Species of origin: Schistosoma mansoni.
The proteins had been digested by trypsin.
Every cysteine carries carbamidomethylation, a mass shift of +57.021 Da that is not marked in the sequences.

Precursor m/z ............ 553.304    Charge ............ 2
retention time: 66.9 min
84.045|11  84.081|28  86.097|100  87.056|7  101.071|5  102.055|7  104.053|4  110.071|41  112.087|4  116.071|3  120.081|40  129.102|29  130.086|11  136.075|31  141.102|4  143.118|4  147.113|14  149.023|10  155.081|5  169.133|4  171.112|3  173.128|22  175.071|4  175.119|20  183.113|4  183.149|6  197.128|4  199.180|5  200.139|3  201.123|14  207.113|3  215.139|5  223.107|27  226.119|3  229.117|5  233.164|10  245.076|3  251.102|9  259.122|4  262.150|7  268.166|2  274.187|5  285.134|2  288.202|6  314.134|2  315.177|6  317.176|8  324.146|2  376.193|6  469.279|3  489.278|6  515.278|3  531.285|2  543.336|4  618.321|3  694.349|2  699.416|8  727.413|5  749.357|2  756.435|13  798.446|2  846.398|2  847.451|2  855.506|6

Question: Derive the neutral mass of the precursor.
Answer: 1104.593 Da, which is the difference m/z − 1.00728 multiplied by 2.

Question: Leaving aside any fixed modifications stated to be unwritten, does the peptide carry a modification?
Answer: Nope.

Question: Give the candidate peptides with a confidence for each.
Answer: SYVGPILGSGR
Certainty: 0.99

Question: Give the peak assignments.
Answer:
  86.097 L/I immonium
  136.075 Y immonium
  223.107 a2
  175.119 y1
  756.435 y8
  251.102 b2
  699.416 y7
  489.278 y5
  376.193 y4
  855.506 y9
  112.087 R-NH3 immonium
  268.166 int(GPI)

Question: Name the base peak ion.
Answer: m/z 86.097 is assigned as L/I immonium, that is, the immonium ion of leucine or isoleucine.